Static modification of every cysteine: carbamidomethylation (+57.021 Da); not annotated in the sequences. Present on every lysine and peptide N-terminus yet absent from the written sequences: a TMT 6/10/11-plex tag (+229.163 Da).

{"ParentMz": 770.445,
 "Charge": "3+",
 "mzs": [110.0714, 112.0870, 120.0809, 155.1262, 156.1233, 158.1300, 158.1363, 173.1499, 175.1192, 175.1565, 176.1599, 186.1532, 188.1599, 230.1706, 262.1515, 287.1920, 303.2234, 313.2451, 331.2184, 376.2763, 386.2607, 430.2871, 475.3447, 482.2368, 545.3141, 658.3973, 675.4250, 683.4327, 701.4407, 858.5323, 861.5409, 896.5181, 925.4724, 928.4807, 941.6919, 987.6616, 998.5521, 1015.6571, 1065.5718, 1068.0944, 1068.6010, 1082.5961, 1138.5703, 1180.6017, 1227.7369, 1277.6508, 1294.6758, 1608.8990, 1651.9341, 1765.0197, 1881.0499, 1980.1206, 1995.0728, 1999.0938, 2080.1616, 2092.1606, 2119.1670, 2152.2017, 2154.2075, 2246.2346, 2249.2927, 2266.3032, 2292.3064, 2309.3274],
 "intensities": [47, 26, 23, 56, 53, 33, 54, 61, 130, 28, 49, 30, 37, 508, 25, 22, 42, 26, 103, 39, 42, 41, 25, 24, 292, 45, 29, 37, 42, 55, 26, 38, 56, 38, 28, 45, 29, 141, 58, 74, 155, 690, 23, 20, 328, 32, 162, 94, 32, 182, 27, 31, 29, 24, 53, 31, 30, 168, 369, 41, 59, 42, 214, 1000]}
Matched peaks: 112.0870 (immonium R-NH3), 175.1192 (y1), 230.1706 (whole tag), 262.1515 (y2), 303.2234 (a1), 331.2184 (b1), 430.2871 (b2), 482.2368 (y4), 545.3141 (b3), 658.3973 (b4), 683.4327 (int. DLKP), 896.5181 (y6), 987.6616 (a5), 1015.6571 (b5), 1065.5718 (y7-NH3), 1082.5961 (y7), 1180.6017 (y8-NH3), 1227.7369 (b7), 1277.6508 (y9-NH3), 1294.6758 (y9), 1651.9341 (y10), 1765.0197 (y11), 2309.3274 (precursor)
First choice: TVDLKPDWGKGYSR
Reliability: high, 99%
Chemical formula: C97[13C]12H172N23[15N]3O28
Calculated mass: 2308.3148 Da
Explained intensity: 63%
Backbone bonds with an ion: 10 of 13
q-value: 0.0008
Order not shown by the fragments: P6-D7, G9-K10, G11-Y12

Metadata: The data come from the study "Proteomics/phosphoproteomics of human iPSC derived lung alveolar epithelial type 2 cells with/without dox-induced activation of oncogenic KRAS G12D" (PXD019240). Sample species: Homo sapiens. Sample details: strain: iPSC line with NKX2-1 GFP and SFTPC tdTomato reporters; material: iPSC-derived alveolar epithelial type 2 cells; genotype: doxycycline-inducible KRAS G12D in AAVS1; extract: whole proteome; tmt mix: doxycycline vs vehicle. Protein cleavage by trypsin. MS used: Q Exactive HF-X. Note that fragments of known charge are reported as if singly charged.